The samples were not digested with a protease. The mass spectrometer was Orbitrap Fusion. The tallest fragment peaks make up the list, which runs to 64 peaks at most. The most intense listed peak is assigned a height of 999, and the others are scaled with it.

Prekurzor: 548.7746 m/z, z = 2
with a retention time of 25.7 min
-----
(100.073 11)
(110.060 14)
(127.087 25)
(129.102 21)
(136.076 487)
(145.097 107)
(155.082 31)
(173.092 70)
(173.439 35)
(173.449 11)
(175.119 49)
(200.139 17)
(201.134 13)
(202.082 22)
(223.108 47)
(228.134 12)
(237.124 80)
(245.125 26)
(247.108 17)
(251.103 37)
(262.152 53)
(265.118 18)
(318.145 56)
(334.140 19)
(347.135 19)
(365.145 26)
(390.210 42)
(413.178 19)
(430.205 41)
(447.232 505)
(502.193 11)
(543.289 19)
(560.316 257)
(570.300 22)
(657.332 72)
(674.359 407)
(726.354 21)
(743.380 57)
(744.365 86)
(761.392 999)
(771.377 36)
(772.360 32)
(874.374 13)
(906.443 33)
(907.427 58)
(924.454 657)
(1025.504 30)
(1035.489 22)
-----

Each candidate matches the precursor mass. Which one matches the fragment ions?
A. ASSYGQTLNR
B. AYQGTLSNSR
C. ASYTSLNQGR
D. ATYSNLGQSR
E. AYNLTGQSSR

D; ATYSNLGQSR.

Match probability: 99%
Annotation: y7 = 761.392, y8 = 924.454, y4 = 447.232, imm(Y) = 136.076, y6 = 674.359, y5 = 560.316, a2 = 145.097, y7-NH3 = 744.365, internal TY-CO = 237.124, y6-NH3 = 657.332, b2 = 173.092, y8-NH3 = 907.427, y7-H2O = 743.380, b3-H2O = 318.145, y2 = 262.152, y1 = 175.119, internal YS-CO = 223.108, y3 = 390.210, y4-NH3 = 430.205, internal YS = 251.103, y8-H2O = 906.443, b2-H2O = 155.082, y9 = 1025.504, y2-NH3 = 245.125, internal YSN = 365.145, internal SN = 202.082, internal YSN-H2O = 347.135, y5-NH3 = 543.289, internal TY = 265.118, internal TY-H2O = 247.108, internal NL-CO = 200.139, internal NL = 228.134